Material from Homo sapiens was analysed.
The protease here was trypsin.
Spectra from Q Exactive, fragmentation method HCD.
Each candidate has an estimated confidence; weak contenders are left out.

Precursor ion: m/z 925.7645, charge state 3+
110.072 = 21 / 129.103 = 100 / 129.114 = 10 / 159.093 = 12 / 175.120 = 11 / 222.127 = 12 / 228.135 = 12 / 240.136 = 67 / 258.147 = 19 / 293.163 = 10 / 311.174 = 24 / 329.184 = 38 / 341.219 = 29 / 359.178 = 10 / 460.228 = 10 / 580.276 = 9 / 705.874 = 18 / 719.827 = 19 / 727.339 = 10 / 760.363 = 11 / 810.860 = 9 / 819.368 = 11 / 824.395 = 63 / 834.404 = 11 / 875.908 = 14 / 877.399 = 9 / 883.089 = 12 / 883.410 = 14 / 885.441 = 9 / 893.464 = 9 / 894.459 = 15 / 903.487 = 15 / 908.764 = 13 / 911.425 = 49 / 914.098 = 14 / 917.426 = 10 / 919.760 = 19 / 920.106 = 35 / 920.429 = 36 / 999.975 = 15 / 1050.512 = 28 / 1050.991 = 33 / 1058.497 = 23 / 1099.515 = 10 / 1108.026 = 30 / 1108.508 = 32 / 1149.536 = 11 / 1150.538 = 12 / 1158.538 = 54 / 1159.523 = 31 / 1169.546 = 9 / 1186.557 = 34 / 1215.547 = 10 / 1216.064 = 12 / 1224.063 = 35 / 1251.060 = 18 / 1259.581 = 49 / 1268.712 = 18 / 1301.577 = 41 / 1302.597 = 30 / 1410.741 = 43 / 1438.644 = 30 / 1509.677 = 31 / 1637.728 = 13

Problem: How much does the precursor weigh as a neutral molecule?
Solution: The calculation (m/z − 1.00728) × 3 returns 2774.272 Da.

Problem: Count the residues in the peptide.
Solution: Peptide length = 25 residues.

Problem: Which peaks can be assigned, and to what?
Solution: 110.072 immonium H, 129.114 immonium R, 175.120 y1, 240.136 b2-H2O, 258.147 b2, 311.174 b3-H2O, 329.184 b3, 460.228 b4, 580.276 y6, 719.827 y13++, 727.339 y7, 810.860 y15-NH3++, 819.368 y15++, 824.395 y8, 875.908 y16++, 911.425 y9, 917.426 y17-H2O++, 919.760 precursor-H2O+++, 920.106 precursor-NH3+++, 999.975 y18++, 1050.512 y19++, 1058.497 y10, 1099.515 y20-NH3++, 1108.026 y20++, 1149.536 y21-H2O++, 1158.538 y21++, 1169.546 y11-NH3, 1186.557 y11, 1215.547 y22-NH3++, 1224.063 y22++, 1251.060 y23-NH3++, 1259.581 y23++, 1301.577 y12, 1438.644 y13, 1509.677 y14, 1637.728 y15

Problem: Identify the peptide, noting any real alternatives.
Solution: EKAMTDTFTLQAHDQFSPFSSSSGR 0.99

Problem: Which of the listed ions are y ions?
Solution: y1, y6, y7, y8, y9, y10, y11, y12, y13, y14, y15, y16, y18, y19, y20, y21, y22 and y23.